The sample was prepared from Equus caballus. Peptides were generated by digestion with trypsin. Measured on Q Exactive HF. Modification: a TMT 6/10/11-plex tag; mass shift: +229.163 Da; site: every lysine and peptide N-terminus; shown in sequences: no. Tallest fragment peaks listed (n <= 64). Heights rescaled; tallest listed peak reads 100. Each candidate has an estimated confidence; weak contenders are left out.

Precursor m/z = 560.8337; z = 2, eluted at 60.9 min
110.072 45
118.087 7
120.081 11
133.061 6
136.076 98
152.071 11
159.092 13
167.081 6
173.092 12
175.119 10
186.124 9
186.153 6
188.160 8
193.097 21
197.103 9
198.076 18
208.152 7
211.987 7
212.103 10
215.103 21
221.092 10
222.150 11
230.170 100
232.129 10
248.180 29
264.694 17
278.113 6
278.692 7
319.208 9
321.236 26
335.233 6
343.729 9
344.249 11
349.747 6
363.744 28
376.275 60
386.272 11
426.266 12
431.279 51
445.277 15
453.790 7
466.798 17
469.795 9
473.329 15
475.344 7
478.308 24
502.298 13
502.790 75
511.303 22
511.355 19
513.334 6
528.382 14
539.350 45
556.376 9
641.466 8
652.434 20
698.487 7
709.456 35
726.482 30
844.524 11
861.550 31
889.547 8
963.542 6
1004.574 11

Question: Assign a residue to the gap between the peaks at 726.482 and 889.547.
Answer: The gap comes to 163.065. The residue that fits is tyrosine (Y), residue mass 163.063.

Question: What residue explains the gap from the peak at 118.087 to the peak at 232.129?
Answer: The gap amounts to 114.042; the matching residue is asparagine (N) at residue mass 114.043.

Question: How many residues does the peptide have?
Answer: A total of 8 residues.

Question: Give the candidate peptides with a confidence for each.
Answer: RGIIGYNV, probability 99%

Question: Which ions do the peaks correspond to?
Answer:
- 118.087: y1
- 232.129: y2
- 386.272: b1
- 556.376: b3
- 335.233: b4++
- 726.482: b5
- 363.744: b5++
- 889.547: b6
- 445.277: b6++
- 502.298: b7++
- 215.103: y2-NH3
- 426.266: b2-NH3
- 539.350: b3-NH3
- 652.434: b4-NH3
- 709.456: b5-NH3
- 528.382: a3
- 698.487: a5
- 861.550: a6
- 136.076: Y immonium
- 230.170: cleaved tag

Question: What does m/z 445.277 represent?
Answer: The peak at m/z 445.277 is assigned to b6++, which represents the first 6 residues (RGIIGY), charge 2+.

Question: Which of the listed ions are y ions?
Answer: y1 and y2.

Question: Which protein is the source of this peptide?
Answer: ATP synthase subunit (F7BYD1), residues 192 to 199; it is shared, with other genes numbering 1.

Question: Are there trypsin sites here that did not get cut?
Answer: Yes, 1; the enzyme did not cut after R1.